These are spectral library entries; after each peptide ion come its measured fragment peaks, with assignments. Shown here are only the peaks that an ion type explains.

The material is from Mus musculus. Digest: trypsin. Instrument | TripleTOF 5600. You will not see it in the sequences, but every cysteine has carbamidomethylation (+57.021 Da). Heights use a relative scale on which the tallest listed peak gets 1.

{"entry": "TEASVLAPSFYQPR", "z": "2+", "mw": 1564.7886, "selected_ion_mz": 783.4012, "peak_mz": [120.081,136.078,158.094,175.119,231.098,255.148,272.174,282.181,302.138,371.154,389.173,400.233,470.220,583.303,877.420,894.442,948.465,965.480,1078.574,1177.639,1264.653], "y": [0.11,0.14,0.06,0.24,0.24,0.12,0.23,0.07,0.13,0.17,0.06,0.07,0.12,0.09,0.08,1.00,0.06,0.43,0.31,0.09,0.15], "ion": ["imm(F)","imm(Y)","y1-NH3","y1","b2","y2-NH3","y2","LAP internal","b3","b4-H2O","b4","y3","b5-H2O","b6-H2O","y7-NH3","y7","y8-NH3","y8","y9","y10","y11"]}
Confidence: 0.99

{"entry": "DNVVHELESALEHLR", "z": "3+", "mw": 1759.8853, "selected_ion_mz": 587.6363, "peak_mz": [110.073,175.120,212.070,213.051,215.140,223.156,230.078,237.135,243.133,249.098,251.148,267.108,271.175,288.204,301.153,329.145,362.185,380.191,408.234,425.264,536.293,537.276,548.248,554.306,565.283,667.345,667.397,694.303,720.417,738.428,789.373,790.361,807.388,825.452,954.486,1005.460,1067.586,1076.510,1178.628,1196.623], "y": [1.00,0.35,0.16,0.33,0.13,0.23,0.84,0.45,0.14,0.35,0.29,0.90,0.27,0.51,0.15,0.41,0.45,0.49,0.35,0.49,0.25,0.17,0.23,0.29,0.19,0.08,0.41,0.29,0.10,0.29,0.06,0.12,0.14,0.47,0.14,0.19,0.29,0.11,0.15,0.27], "ion": ["imm(H)","y1","b2-H2O","b2-NH3","EL-CO internal","HL-CO internal","b2","VH internal","EL internal","HE-H2O internal","HL internal","HE internal","y2-NH3","y2","a3","b3","HEL-H2O internal","HEL internal","y3-NH3","y3","y4-H2O","y4-NH3","b5-NH3","y4","b5","y11 2+","y5","b6","y6-H2O","y6","b7-H2O","b7-NH3","b7","y7","y8","b9-H2O","y9","b10-H2O","y10-H2O","y10"]}
Confidence: 0.99

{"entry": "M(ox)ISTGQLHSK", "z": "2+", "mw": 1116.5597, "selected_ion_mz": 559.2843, "peak_mz": [110.072,129.101,225.097,233.130,234.142,243.116,353.192,371.202,484.294,488.219,506.229,669.364,770.425,857.460,952.536,953.459], "y": [0.19,0.12,0.17,1.00,0.11,0.13,0.12,0.38,0.19,0.09,0.11,0.27,0.25,0.31,0.07,0.06], "ion": ["imm(H)","y1-H2O","HS internal","a2","y2","b2-H2O","y3-H2O","y3","y4","b5-H2O","b5","y6","y7","y8","y9-H2O","b9-H2O"]}
Confidence: 0.99

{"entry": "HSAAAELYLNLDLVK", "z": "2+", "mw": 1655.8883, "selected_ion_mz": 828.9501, "peak_mz": [110.073,129.103,130.086,136.076,147.116,197.101,225.099,246.179,278.123,296.137,343.159,349.164,359.266,367.168,456.247,474.294,549.240,567.257,587.370,680.339,684.403,701.422,814.514,825.378,956.493,977.576,1052.524,1290.705,1298.643,1361.770,1432.780], "y": [0.95,0.29,0.22,0.57,0.24,0.17,1.00,0.18,0.33,0.24,0.26,0.25,0.26,0.33,0.28,0.26,0.17,0.57,0.17,0.71,0.13,0.14,0.21,0.14,0.48,0.26,0.26,0.14,0.24,0.26,0.24], "ion": ["imm(H)","y1-H2O","y1-NH3","imm(Y)","y1","a2","b2","y2","b3-H2O","b3","NLD internal","b4-H2O","y3","b4","LNLD internal","y4","b6-H2O","b6","y5","b7","y6-NH3","y6","y7","b8-H2O","b9","y8","b10-H2O","y11","b12","y12","y13"]}
Confidence: 0.99